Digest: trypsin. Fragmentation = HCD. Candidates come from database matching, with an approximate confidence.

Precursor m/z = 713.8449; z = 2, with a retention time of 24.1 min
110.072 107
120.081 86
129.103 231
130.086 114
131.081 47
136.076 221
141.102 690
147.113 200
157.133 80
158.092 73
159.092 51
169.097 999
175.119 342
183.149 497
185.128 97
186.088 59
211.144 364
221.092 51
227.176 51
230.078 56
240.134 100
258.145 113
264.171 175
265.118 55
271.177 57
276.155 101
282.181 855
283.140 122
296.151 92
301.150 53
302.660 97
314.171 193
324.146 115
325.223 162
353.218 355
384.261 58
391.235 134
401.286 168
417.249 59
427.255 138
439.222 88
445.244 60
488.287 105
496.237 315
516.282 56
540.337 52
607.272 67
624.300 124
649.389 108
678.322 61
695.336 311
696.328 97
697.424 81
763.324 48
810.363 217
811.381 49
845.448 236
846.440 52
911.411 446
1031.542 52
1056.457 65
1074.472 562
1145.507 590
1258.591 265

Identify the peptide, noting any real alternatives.
1) APLAYTDAQGYEK	99%

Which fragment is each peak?
147.113	y1
276.155	y2
439.222	y3
496.237	y4
624.300	y5
695.336	y6
810.363	y7
911.411	y8
1074.472	y9
1145.507	y10
1258.591	y11
678.322	y12++
169.097	b2
282.181	b3
353.218	b4
516.282	b5
129.103	y1-H2O
130.086	y1-NH3
258.145	y2-H2O
607.272	y5-NH3
1056.457	y9-H2O
264.171	b3-H2O
141.102	a2
325.223	a4
488.287	a5
157.133	internal LA-CO
158.092	internal QG-CO
183.149	internal PL-CO
185.128	internal LA
186.088	internal QG
211.144	internal PL
221.092	internal GY
265.118	internal YT
445.244	internal PLAY
136.076	imm. Y